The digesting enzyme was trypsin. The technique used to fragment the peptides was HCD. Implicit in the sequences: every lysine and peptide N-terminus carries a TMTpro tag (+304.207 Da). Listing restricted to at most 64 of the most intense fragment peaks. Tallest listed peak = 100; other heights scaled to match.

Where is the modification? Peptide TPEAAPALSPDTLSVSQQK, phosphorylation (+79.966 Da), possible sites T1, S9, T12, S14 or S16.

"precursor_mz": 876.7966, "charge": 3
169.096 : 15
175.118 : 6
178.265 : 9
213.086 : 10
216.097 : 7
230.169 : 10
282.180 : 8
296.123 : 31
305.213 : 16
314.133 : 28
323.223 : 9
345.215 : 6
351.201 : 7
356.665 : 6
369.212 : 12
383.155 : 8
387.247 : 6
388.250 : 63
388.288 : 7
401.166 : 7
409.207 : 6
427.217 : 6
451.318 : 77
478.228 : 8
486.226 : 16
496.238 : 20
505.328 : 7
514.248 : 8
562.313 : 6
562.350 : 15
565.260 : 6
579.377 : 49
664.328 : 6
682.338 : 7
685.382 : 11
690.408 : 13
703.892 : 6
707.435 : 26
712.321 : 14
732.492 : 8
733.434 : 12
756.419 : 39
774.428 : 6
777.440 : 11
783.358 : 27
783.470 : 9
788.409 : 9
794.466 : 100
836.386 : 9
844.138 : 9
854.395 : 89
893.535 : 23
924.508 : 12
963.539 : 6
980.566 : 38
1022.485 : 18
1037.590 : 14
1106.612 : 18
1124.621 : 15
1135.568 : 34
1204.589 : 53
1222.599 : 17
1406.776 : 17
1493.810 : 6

Result: site T1, T(+79.97)PEAAPALSPDTLSVSQQK. b4 at 783.358, b5 at 854.395 and b8 at 1135.568: consistent with T1, not with S9. The assignment to T1 agrees with b4 at 783.358, b5 at 854.395 and b8 at 1135.568, while the assignment to T12 does not. Ion(s) b5 at 854.395, y6 at 980.566 and b8 at 1135.568: match for T1, no match for S14.

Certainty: 99%
Fragment annotation: 451.32 (y1), 579.38 (y2), 707.44 (y3), 794.47 (y4), 893.54 (y5), 980.57 (y6), 1406.78 (y10), 703.89 (y10++), 1493.81 (y11), 486.23 (b1), 712.32 (b3), 783.36 (b4), 854.40 (b5), 1022.49 (b7), 1135.57 (b8), 1222.60 (b9), 562.35 (y2-NH3), 690.41 (y3-NH3), 777.44 (y4-NH3), 963.54 (y6-NH3), 685.38 (b4-H3PO4), 756.42 (b5-H3PO4), 836.39 (b5-H2O), 924.51 (b7-H3PO4), 1037.59 (b8-H3PO4), 1124.62 (b9-H3PO4), 1204.59 (b9-H2O), 844.14 (parent-H3PO4+++), 169.10 (int(AP)), 213.09 (int(PD)), 216.10 (int(SQ)), 282.18 (int(PAL)), 296.12 (int(PDT-H2O)), 314.13 (int(PDT)), 369.21 (int(PALS)), 401.17 (int(SPDT)), 427.22 (int(PDTL)), 514.25 (int(PDTLS)), 305.21 (whole tag)